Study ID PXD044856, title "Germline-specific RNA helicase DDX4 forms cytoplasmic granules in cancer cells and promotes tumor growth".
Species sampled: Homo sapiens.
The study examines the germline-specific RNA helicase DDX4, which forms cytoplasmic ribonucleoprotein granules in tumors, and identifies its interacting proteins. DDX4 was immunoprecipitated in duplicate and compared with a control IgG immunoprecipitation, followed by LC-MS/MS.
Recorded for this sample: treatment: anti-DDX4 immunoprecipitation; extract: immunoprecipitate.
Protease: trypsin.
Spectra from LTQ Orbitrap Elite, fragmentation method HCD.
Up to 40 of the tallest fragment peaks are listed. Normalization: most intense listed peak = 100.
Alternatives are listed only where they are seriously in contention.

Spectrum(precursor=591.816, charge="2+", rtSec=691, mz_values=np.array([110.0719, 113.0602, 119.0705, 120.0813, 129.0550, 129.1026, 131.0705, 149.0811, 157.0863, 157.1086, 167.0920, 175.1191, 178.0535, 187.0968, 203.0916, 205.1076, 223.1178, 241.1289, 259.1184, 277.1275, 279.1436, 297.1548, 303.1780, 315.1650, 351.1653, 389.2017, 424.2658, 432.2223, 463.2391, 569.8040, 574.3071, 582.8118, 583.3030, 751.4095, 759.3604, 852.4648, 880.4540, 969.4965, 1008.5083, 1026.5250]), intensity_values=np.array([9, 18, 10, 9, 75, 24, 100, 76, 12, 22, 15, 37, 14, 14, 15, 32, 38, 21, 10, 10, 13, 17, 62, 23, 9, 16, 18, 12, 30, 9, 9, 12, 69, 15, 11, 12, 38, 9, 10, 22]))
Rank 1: RGPLPTEEQR
Estimated probability: 0.99
Other candidates: n/a
PTMs: none | Monoisotopic mass: 1181.6153 Da | Explained intensity: 35% | Cleavages seen: 6 of 9 | Species: Homo sapiens | Neutral mass: 1181.617 Da
Annotated peaks: y1 = 175.1191, y2 = 303.1780, y3 = 432.2223, y6 = 759.3604, y8 = 969.4965, y9 = 1026.5250, b4 = 424.2658, b7 = 751.4095, b8 = 880.4540, b9 = 1008.5083, y1-H2O = 157.1086, prec-H2O^2 = 582.8118, prec-NH3^2 = 583.3030